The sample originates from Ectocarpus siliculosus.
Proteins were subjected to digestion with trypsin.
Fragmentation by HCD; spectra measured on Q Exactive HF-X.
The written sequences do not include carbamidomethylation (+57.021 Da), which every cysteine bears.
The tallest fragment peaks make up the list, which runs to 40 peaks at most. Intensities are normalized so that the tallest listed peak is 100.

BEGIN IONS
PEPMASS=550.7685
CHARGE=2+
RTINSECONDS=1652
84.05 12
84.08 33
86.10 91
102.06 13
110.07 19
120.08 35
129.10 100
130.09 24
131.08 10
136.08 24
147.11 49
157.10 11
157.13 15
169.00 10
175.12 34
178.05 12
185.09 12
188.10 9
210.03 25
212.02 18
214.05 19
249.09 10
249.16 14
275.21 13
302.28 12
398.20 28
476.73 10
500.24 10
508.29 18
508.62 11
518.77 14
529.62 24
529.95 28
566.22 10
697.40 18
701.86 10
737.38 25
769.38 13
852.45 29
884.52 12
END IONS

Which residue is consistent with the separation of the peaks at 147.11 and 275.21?
The peaks are 128.10 apart, matching lysine (K) with residue mass 128.09.

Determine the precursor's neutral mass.
M = (m/z − 1.00728) × 2 = 1099.522 Da.

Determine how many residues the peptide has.
9 residues in total.

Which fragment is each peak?
147.11 (y(1)), 275.21 (y(2)), 852.45 (y(7)), 500.24 (y(8)^2), 249.09 (b(2)), 129.10 (y(1)-18), 130.09 (y(1)-17), 185.09 (b(2)-64), 518.77 (precursor-64^2), 84.08 (immonium K-17), 86.10 (immonium L/I), 120.08 (immonium F)

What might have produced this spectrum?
{"TM[+15.9949]DDSFLKK": 0.99}

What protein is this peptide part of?
ZNF598/HEL2 PAH domain-containing protein (Esi_0638_0005, D7G5E7), residues 786 to 794.

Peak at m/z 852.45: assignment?
That's y(7) at m/z 852.45, in other words the last 7 residues (DDSFLKK), charge 1+.

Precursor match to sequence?
Calculated m/z 550.7683 implies an error of +0.4 ppm.

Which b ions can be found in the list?
b2.